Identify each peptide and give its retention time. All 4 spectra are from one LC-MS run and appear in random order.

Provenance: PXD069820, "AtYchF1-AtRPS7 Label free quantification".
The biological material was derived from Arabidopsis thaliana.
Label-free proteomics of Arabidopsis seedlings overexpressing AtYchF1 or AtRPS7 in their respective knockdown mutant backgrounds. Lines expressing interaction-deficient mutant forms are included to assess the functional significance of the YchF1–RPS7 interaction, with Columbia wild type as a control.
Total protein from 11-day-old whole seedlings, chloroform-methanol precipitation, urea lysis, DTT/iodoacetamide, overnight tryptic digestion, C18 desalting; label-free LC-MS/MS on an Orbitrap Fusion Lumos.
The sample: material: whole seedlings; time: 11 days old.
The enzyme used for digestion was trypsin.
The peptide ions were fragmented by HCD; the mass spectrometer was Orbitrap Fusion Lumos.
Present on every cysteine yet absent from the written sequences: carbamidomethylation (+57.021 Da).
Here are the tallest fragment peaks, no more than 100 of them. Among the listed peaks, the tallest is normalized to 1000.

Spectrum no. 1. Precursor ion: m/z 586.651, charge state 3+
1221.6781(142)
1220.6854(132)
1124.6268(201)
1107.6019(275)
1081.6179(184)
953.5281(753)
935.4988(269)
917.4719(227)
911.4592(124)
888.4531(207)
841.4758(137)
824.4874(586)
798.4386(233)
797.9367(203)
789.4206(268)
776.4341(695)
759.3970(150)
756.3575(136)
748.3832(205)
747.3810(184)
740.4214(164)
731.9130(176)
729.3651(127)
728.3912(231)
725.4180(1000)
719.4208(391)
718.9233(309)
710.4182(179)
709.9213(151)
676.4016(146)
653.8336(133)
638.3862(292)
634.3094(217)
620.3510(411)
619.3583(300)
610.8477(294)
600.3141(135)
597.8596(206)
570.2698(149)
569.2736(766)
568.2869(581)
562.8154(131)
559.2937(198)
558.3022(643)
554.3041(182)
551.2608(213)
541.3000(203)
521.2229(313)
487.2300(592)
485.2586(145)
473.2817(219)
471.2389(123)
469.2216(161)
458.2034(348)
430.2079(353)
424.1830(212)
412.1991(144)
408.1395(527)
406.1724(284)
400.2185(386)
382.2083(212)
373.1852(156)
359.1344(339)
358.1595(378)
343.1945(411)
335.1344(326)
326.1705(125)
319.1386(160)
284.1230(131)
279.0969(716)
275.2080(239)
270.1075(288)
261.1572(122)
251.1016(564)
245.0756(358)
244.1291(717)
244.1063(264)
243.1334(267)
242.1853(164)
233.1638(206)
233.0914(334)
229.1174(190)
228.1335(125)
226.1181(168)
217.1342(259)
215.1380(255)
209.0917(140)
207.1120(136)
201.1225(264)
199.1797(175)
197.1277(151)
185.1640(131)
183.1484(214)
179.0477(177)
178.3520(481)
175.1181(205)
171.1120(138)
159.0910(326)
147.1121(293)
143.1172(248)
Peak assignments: 147.1121 -> y1 +K; 275.2080 -> y2 +K; 638.3862 -> y5 +SYL; 725.4180 -> y6 +S; 824.4874 -> y7 +V; 953.5281 -> y8 +E; 1124.6268 -> y9 +K[Carbamyl]; 562.8154 -> y9^2+; 619.3583 -> y10^2+ +I; 740.4214 -> y12^2+ +EI; 797.9367 -> y13^2+ +D; 279.0969 -> b2 +YD; 408.1395 -> b3 +E; 521.2229 -> b4 +I; 634.3094 -> b5 +I; 1107.6019 -> y9-NH3; 554.3041 -> y9-NH3^2+; 1220.6854 -> y10-NH3; 610.8477 -> y10-NH3^2+; 731.9130 -> y12-NH3^2+; 789.4206 -> y13-NH3^2+; 251.1016 -> a2; 358.1595 -> internal-DEI; 382.2083 -> internal-K[Carbamyl]EV-H2O; 400.2185 -> internal-K[Carbamyl]EV; 798.4386 -> y13^2+ isotope; 1221.6781 -> y10-NH3 isotope
Peptide: YDEIIK[Carbamyl]EVSSYLKK
Chance of being right: 90%
Other candidates: n/a
Eluted at 55.3 min

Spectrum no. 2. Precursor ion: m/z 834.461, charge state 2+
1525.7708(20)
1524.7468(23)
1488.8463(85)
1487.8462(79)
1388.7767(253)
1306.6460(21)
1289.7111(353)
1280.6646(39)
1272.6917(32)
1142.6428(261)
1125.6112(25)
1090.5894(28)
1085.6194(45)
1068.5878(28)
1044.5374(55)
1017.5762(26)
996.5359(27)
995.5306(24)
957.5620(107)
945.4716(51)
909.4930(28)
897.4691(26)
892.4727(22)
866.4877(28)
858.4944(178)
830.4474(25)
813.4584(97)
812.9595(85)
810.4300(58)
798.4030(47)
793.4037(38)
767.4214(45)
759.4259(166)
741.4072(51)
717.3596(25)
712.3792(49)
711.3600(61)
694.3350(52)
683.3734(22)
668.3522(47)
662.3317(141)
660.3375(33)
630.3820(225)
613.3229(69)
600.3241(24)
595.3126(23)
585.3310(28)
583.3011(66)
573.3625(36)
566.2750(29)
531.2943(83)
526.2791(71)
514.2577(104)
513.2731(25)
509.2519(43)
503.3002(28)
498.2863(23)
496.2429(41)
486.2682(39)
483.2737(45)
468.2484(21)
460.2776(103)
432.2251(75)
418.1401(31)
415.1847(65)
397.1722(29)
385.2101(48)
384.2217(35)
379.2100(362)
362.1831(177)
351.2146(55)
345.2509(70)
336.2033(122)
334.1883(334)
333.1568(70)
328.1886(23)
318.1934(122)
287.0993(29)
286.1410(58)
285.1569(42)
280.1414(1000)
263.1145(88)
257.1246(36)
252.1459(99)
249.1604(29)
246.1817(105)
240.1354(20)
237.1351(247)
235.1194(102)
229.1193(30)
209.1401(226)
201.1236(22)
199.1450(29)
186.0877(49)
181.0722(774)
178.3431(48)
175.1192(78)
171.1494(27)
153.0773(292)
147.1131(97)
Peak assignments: 147.1131 -> y1 +K; 246.1817 -> y2 +V; 345.2509 -> y3 +V; 460.2776 -> y4 +D; 573.3625 -> y5 +L; 630.3820 -> y6 +G; 759.4259 -> y7 +E; 858.4944 -> y8 +V; 957.5620 -> y9 +V; 1085.6194 -> y10 +Q; 1142.6428 -> y11 +G; 1289.7111 -> y12 +F; 1388.7767 -> y13 +V; 1487.8462 -> y14 +V; 181.0722 -> b1 +[Carbamyl]-H; 280.1414 -> b2 +V; 379.2100 -> b3 +V; 526.2791 -> b4 +F; 583.3011 -> b5 +G; 711.3600 -> b6 +Q; 810.4300 -> b7 +V; 909.4930 -> b8 +V; 662.3317 -> b12^2+; 741.4072 -> y7-H2O; 1068.5878 -> y10-NH3; 1125.6112 -> y11-NH3; 1272.6917 -> y12-NH3; 694.3350 -> b6-NH3; 793.4037 -> b7-NH3; 892.4727 -> b8-NH3; 1306.6460 -> b12-NH3; 153.0773 -> a1; 252.1459 -> a2; 351.2146 -> a3; 498.2863 -> a4; 171.1494 -> internal-VV-CO; 186.0877 -> internal-GQ; 199.1450 -> internal-VV; 201.1236 -> internal-VE-CO; 229.1193 -> internal-VE; 285.1569 -> internal-GQV; 286.1410 -> internal-VEG; 328.1886 -> internal-VVE; 333.1568 -> internal-FGQ; 384.2217 -> internal-GQVV; 385.2101 -> internal-VVEG; 415.1847 -> internal-EGLD; 432.2251 -> internal-VFGQ; 1488.8463 -> y14 isotope
Peptide: [Carbamyl]-HVVFGQVVEGLDVVK
Chance of being right: 90%
Other candidates: n/a
Eluted at 57.1 min

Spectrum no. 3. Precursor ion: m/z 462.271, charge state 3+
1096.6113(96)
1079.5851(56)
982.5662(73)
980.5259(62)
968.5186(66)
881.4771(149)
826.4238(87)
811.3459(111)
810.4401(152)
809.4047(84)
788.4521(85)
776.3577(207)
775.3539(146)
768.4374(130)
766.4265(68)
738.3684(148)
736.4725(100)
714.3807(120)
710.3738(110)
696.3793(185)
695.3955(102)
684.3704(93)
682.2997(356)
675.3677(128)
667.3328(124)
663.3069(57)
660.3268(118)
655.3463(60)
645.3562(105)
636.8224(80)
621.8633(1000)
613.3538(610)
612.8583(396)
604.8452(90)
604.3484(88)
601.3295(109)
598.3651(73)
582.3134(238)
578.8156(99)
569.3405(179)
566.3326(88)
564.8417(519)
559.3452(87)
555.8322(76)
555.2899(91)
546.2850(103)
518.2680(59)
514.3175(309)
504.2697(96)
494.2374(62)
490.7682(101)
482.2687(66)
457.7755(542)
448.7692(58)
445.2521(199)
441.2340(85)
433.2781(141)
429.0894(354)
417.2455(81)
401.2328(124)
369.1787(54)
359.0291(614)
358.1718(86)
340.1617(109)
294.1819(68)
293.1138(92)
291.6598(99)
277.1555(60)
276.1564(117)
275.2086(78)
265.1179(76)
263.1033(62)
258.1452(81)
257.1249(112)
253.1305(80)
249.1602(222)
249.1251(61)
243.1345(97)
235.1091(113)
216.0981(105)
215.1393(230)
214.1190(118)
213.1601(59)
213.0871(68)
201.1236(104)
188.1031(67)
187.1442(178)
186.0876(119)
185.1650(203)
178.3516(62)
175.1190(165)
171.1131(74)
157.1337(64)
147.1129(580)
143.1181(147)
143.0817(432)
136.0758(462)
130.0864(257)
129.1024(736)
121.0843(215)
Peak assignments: 147.1129 -> y1 +K; 275.2086 -> y2 +K; 433.2781 -> y4 +GT; 645.3562 -> y6 +PD; 401.2328 -> y7^2+ +R; 457.7755 -> y8^2+ +I; 514.3175 -> y9^2+ +L; 564.8417 -> y10^2+ +T; 621.8633 -> y11^2+ +N; 143.0817 -> b1 +[Carbamyl]-V; 257.1249 -> b2 +N; 358.1718 -> b3 +T; 129.1024 -> y1-H2O; 130.0864 -> y1-NH3; 448.7692 -> y8-H2O^2+; 555.8322 -> y10-H2O^2+; 612.8583 -> y11-H2O^2+; 613.3538 -> y11-NH3^2+; 340.1617 -> b3-H2O; 566.3326 -> b5-H2O
Peptide: [Carbamyl]-VNTLIRPDGTKK
Chance of being right: 90%
Other candidates: n/a
Eluted at 25.8 min

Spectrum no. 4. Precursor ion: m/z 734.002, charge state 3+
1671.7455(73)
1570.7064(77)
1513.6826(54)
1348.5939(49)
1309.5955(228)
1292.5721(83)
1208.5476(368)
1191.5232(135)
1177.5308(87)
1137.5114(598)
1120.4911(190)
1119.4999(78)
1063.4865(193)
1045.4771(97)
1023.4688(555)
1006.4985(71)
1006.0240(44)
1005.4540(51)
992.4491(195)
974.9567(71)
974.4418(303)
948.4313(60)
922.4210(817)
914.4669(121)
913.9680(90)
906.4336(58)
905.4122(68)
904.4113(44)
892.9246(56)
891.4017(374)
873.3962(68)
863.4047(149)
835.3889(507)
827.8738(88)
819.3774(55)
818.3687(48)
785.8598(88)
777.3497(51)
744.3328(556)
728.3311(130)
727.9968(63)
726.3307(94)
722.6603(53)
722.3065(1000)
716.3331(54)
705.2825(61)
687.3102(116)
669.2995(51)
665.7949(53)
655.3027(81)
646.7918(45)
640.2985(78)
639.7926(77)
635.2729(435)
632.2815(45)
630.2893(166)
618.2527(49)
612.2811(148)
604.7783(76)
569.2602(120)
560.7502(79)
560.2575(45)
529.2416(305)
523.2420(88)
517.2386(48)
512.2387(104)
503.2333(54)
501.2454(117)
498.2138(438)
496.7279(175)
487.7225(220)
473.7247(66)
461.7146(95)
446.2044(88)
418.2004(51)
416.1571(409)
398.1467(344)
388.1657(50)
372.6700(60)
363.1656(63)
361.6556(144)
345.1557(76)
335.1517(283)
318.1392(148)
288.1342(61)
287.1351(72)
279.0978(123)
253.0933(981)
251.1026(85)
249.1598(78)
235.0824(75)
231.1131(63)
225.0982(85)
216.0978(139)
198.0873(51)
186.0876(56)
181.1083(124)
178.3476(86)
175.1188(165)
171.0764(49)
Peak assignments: 175.1188 -> y1 +R; 335.1517 -> y2 +C; 498.2138 -> y3 +Y; 635.2729 -> y4 +H; 318.1392 -> y4^2+; 722.3065 -> y5 +S; 361.6556 -> y5^2+; 835.3889 -> y6 +L; 418.2004 -> y6^2+; 922.4210 -> y7 +S; 461.7146 -> y7^2+; 1023.4688 -> y8 +T; 512.2387 -> y8^2+; 1137.5114 -> y9 +N; 569.2602 -> y9^2+; 1208.5476 -> y10 +A; 604.7783 -> y10^2+; 1309.5955 -> y11 +T; 655.3027 -> y11^2+; 1513.6826 -> y13 +GF; 1570.7064 -> y14 +G; 785.8598 -> y14^2+; 1671.7455 -> y15 +T; 892.9246 -> y16^2+ +L; 253.0933 -> b2 +HD; 416.1571 -> b3 +Y; 529.2416 -> b4 +L; 630.2893 -> b5 +T; 687.3102 -> b6 +G; 744.3328 -> b7 +G; 372.6700 -> b7^2+; 891.4017 -> b8 +F; 446.2044 -> b8^2+; 992.4491 -> b9 +T; 496.7279 -> b9^2+; 1063.4865 -> b10 +A; 1177.5308 -> b11 +N; 639.7926 -> b12^2+ +T; 618.2527 -> y4-NH3; 705.2825 -> y5-NH3; 818.3687 -> y6-NH3; 904.4113 -> y7-H2O; 1005.4540 -> y8-H2O; 503.2333 -> y8-H2O^2+; 1119.4999 -> y9-H2O; 1120.4911 -> y9-NH3; 560.2575 -> y9-H2O^2+; 560.7502 -> y9-NH3^2+; 1191.5232 -> y10-NH3; 1292.5721 -> y11-NH3; 646.7918 -> y11-NH3^2+; 777.3497 -> y14-NH3^2+; 827.8738 -> y15-NH3^2+; 235.0824 -> b2-H2O; 398.1467 -> b3-H2O; 612.2811 -> b5-H2O; 669.2995 -> b6-H2O; 873.3962 -> b8-H2O; 487.7225 -> b9-H2O^2+; 1045.4771 -> b10-H2O; 523.2420 -> b10-H2O^2+; 1348.5939 -> b13-NH3; 225.0982 -> a2; 388.1657 -> a3; 501.2454 -> a4; 716.3331 -> a7; 863.4047 -> a8; 727.9968 -> parent-H2O^3+; 728.3311 -> parent-NH3^3+; 186.0876 -> internal-AN; 198.0873 -> internal-NT-H2O; 216.0978 -> internal-NT; 251.1026 -> internal-DY-CO; 279.0978 -> internal-DY; 287.1351 -> internal-TAN; 363.1656 -> internal-TGGF; 640.2985 -> b12^2+ isotope
Peptide: HDYLTGGFTANTSLSHYCR
Chance of being right: 99%
Other candidates: n/a
Eluted at 33.1 min